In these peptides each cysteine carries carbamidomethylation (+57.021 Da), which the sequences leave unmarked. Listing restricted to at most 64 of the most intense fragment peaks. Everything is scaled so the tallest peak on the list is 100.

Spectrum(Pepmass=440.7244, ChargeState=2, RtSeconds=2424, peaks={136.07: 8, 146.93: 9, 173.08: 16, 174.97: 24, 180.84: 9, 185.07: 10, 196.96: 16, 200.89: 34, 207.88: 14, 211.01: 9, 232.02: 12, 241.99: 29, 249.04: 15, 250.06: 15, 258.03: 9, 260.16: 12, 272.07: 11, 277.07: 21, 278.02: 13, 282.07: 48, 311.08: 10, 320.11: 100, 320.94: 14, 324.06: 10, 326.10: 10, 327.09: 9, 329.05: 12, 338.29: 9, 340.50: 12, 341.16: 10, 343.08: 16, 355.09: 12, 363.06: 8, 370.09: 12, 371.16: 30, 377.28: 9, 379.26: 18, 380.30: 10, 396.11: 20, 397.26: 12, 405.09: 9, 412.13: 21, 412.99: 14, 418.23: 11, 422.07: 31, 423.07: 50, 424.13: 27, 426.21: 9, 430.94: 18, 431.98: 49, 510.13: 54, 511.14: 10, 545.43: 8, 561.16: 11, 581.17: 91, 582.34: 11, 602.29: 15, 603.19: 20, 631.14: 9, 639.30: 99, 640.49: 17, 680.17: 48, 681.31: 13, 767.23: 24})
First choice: LSVAMM(+15.99)GR (confidence 75%) or LSVAM(+15.99)MGR (confidence 25%)
Protein: Glucose-1-phosphate thymidylyltransferase 1 (rfbA, P37744) | Protein's organism: Escherichia coli | Observed mass: 879.434 Da
Fragment matches for the leading candidate: y5 (581.17) | y4 (510.13) | prec-H2O++ (431.98) | b3-H2O (282.07) | y6 (680.17) | b2 (200.89) | b4 (371.16) | y1 (174.97) | y7 (767.23) | a2 (173.08) | y6 M+1 (681.31) | y2 (232.02) | y5 M+1 (582.34) | a3 (272.07) | y4 M+1 (511.14)

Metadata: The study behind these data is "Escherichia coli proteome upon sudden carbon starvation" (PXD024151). Material from Escherichia coli was analysed. The proteins had been digested by trypsin. Measured on LTQ Orbitrap Elite (CID). Fragment masses are of low resolution, good to about 0.5 m/z.